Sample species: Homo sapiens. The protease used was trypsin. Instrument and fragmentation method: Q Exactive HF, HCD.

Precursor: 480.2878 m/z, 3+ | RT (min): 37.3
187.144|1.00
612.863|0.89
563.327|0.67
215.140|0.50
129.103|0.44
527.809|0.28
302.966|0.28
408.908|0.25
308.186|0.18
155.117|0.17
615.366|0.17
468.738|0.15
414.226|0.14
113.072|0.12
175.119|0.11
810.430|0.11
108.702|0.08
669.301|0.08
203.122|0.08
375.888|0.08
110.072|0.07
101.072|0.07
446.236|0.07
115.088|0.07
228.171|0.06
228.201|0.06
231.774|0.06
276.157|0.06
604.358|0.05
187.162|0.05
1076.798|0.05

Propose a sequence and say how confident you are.
1. TLVAVKPDGVQRR	0.99

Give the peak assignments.
187.144 -> a2, 612.863 -> y11²⁺, 563.327 -> y10²⁺, 215.140 -> b2, 527.809 -> y9²⁺, 408.908 -> y11³⁺, 308.186 -> y5²⁺, 615.366 -> y5, 414.226 -> y7²⁺, 175.119 -> y1, 810.430 -> y7-NH3, 375.888 -> y10³⁺, 101.072 -> imm Q, 228.171 -> int(VK), 604.358 -> y11-NH3²⁺